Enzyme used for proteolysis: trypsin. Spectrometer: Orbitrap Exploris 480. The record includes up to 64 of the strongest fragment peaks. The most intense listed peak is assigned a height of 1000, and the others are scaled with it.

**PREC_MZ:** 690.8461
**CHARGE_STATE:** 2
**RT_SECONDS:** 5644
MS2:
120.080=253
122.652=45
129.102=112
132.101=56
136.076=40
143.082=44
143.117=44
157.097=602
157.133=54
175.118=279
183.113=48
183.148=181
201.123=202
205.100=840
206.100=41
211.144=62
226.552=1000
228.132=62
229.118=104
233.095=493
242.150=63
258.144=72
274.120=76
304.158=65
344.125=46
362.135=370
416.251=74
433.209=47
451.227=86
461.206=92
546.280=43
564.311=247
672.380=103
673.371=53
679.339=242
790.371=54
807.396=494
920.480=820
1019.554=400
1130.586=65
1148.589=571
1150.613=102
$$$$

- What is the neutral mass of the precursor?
  Take the m/z, subtract 1.00728, multiply what remains by 2, and you get 1379.678 Da.

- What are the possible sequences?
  {"TMEVLQDLFER": "99%"}

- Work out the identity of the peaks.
  205.100 (a2), 920.480 (y7), 1148.589 (y9), 807.396 (y6), 233.095 (b2), 1019.554 (y8), 362.135 (b3), 175.118 (y1), 120.080 (imm. F), 564.311 (y4), 679.339 (y5), 201.123 (int EV-CO), 229.118 (int EV), 461.206 (b4), 451.227 (y3), 1130.586 (y9-H2O), 304.158 (y2), 242.150 (int LQ), 790.371 (y6-NH3), 433.209 (a4), 344.125 (b3-H2O)

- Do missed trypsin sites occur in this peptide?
  No missed sites.

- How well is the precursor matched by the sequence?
  m/z calculated: 690.8450. Resulting error: +1.6 ppm.

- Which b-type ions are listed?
  b2, b3 and b4.

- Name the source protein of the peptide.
  Reverse gyrase (rgy, A0ABX5QV74), residues 875 to 885.